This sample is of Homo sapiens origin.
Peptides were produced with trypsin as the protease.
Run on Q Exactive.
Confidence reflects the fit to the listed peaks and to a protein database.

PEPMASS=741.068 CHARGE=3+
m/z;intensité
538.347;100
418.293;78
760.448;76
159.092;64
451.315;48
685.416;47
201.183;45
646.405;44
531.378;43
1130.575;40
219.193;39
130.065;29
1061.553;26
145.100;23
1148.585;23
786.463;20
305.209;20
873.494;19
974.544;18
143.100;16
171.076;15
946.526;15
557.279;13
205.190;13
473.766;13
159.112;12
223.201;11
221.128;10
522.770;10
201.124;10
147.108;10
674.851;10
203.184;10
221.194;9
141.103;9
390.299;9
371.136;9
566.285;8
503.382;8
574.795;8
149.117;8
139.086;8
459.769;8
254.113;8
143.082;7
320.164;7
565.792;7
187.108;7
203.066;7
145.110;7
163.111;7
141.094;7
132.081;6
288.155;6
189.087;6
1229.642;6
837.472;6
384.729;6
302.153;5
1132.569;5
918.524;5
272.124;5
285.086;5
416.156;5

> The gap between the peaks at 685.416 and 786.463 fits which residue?
The residue mass of threonine (T) is 101.048, which matches the gap of 101.047.

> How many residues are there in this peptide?
It contains 14 residues.

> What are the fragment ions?
Imm-W = 159.092 | SV-CO internal = 159.112 | TS-H2O internal = 171.076 | SV internal = 187.108 | TS internal = 189.087 | VT internal = 201.124 | DS internal = 203.066 | SVT internal = 288.155 | whole tag = 305.209 | y_4-H2O²⁺ = 384.729 | a_1 = 390.299 | DNW internal = 416.156 | b_1 = 418.293 | y_1 = 451.315 | a_2 = 503.382 | b_2 = 531.378 | y_2 = 538.347 | b_3 = 646.405 | y_3 = 685.416 | b_4 = 760.448 | y_4 = 786.463 | y_5 = 873.494 | b_5 = 946.526 | y_6 = 974.544 | b_6 = 1061.553 | b_7-H2O = 1130.575 | b_7 = 1148.585 | b_8-H2O = 1229.642

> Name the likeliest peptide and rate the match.
1) [iTRAQ8plex]-LLDNWDSVTSTFSK[iTRAQ8plex] 0.99

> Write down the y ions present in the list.
y1, y2, y3, y4, y5 and y6.

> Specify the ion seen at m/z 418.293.
m/z 418.293 represents b_1, namely the first residue (L), charge 1+.